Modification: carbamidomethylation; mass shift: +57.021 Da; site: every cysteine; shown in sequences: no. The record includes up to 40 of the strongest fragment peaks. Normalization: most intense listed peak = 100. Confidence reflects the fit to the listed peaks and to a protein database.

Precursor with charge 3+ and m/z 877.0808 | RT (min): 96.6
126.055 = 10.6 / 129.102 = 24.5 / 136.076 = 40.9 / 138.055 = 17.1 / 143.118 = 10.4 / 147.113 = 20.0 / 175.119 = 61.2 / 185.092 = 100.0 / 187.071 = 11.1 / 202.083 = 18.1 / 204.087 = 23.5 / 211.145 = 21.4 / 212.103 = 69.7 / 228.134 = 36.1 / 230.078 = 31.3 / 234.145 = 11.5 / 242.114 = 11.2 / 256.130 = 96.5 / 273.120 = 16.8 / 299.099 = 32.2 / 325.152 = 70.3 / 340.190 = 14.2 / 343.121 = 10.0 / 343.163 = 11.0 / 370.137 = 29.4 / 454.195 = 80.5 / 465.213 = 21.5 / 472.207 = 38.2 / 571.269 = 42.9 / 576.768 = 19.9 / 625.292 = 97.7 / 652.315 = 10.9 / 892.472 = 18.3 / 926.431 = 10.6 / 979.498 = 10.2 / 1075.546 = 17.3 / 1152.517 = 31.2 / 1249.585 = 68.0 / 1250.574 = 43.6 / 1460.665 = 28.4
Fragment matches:
147.113: y1 +K
234.145: y2 +S
465.213: y4 +CA
926.431: y9
1152.517: y11 +PE
576.768: y11++
1249.585: y12 +P
625.292: y12++
1460.665: y14 +PN
185.092: b2 +[Acetyl]-AA
256.130: b3 +A
343.163: b4 +S
472.207: b5 +E
571.269: b6 +V
129.102: y1-H2O
325.152: b4-H2O
454.195: b5-H2O
228.134: a3
202.083: SN internal
212.103: PN internal
273.120: SNA internal
Ranking:
1) [Acetyl]-AAASEVAGVVSNAPNPPESSSSLCASK (0.90)
PTMs: acetylation on the N-terminus
Error: -5.0 ppm
Bonds covered: 12 of 26
Taxon: Felis catus
Order taken from the database: A1-A2, A7-A13, P14-N15, P17-E18, S19-L23, C24-A25

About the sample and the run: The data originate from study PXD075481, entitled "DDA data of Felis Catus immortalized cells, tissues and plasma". Taxonomy: Felis catus. Sample details: material: brain tissue; health: healthy. Protease used: trypsin. Mass spectrometer: Q Exactive HF. Fragmentation method: HCD.